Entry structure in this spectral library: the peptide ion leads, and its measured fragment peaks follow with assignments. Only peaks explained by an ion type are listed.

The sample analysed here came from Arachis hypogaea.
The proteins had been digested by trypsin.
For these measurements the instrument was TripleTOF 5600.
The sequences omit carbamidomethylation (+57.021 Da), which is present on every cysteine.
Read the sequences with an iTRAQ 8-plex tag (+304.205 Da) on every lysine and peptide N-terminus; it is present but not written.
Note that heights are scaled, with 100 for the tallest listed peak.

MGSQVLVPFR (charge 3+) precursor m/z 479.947
104.051(7)(M immonium) 158.089(15)(y1-NH3)
175.117(54)(y1) 185.164(18)(int VL-CO)
197.126(3)(int VP) 213.161(11)(int VL)
217.132(41)(int PF-CO) 245.126(20)(int PF)
305.163(23)(y2-NH3) 322.186(17)(y2)
344.198(3)(int VPF) 401.226(3)(y3-H2O)
402.212(57)(y3-NH3) 408.251(11)(a1)
419.240(100)(y3) 436.250(55)(b1)
465.277(2)(a2) 493.274(47)(b2)
500.293(2)(y4-H2O) 501.281(7)(y4-NH3)
518.309(51)(y4) 552.302(7)(a3)
562.296(35)(b3-H2O) 580.309(29)(b3)
631.396(98)(y5) 680.368(15)(a4)
690.353(24)(b4-H2O) 691.340(2)(b4-NH3)
708.360(72)(b4) 730.467(31)(y6)
807.426(13)(b5) 841.496(6)(y7-NH3)
920.504(5)(b6)
Est. probability: 0.99

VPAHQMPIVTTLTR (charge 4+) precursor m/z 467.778
110.069(72)(H immonium) 158.091(12)(y1-NH3)
175.118(38)(y1) 259.137(19)(y2-NH3)
276.166(18)(y2) 305.215(30)(whole tag)
306.156(5)(int PAH) 372.226(7)(y3-NH3)
376.281(8)(a1) 389.249(33)(y3)
404.282(100)(b1) 473.275(9)(y4-NH3)
501.334(7)(b2) 533.300(8)(b7^2)
572.362(37)(b3) 591.355(38)(y5)
690.407(5)(y6) 691.420(4)(b4-H2O)
709.429(29)(b4) 837.485(81)(b5)
940.529(7)(a6) 950.523(7)(b6-H2O)
968.536(5)(b6)
Est. probability: 0.99

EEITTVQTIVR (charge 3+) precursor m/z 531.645
101.070(2)(Q immonium) 158.091(8)(y1-NH3)
175.118(31)(y1) 187.143(6)(int IT-CO)
197.129(4)(int IT-H2O) 203.102(3)(int TT)
212.102(8)(int QT-H2O) 215.138(6)(int IT)
230.113(5)(int QT) 257.161(11)(y2-NH3)
274.188(8)(y2) 305.211(7)(whole tag)
311.171(3)(int TVQ-H2O) 325.187(4)(int QTI-H2O)
329.181(5)(int TVQ) 343.200(2)(int QTI)
370.245(3)(y3-NH3) 387.273(13)(y3)
406.258(7)(a1) 434.256(97)(b1)
488.322(28)(y4) 535.304(21)(a2)
563.299(100)(b2) 598.365(3)(y5-H2O)
599.351(9)(y5-NH3) 616.382(44)(y5)
648.389(8)(a3) 676.383(20)(b3)
715.453(18)(y6) 759.427(12)(b4-H2O)
777.442(2)(b4) 816.497(19)(y7)
860.475(13)(b5-H2O) 878.475(3)(b5)
917.554(13)(y8)
Est. probability: 0.99